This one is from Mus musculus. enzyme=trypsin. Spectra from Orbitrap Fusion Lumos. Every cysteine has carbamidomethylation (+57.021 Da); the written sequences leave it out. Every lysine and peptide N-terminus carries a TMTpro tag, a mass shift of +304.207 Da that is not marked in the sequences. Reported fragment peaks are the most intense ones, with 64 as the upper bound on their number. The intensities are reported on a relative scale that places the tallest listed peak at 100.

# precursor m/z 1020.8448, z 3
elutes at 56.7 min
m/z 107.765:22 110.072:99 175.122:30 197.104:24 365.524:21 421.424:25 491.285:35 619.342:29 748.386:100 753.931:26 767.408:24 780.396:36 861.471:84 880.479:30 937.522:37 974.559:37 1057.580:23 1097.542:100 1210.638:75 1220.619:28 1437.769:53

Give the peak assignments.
[(110.072, "imm. H"), (175.122, "y1"), (491.285, "b2"), (619.342, "b3"), (748.386, "b4"), (767.408, "y7"), (861.471, "b5"), (937.522, "y9"), (974.559, "b6"), (1097.542, "y10"), (1210.638, "y11"), (1437.769, "y13")]

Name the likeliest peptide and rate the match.
ADQELLM[+15.9949]YSHDNIICGITSVAFSR (prob. 0.99)

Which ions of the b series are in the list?
b2, b3, b4, b5 and b6.

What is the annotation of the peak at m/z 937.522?
m/z 937.522 is due to y9, that is, the last 9 residues (GITSVAFSR), charge 1+.

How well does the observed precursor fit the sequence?
Against the calculated m/z of 1020.8412, the error is +3.6 ppm.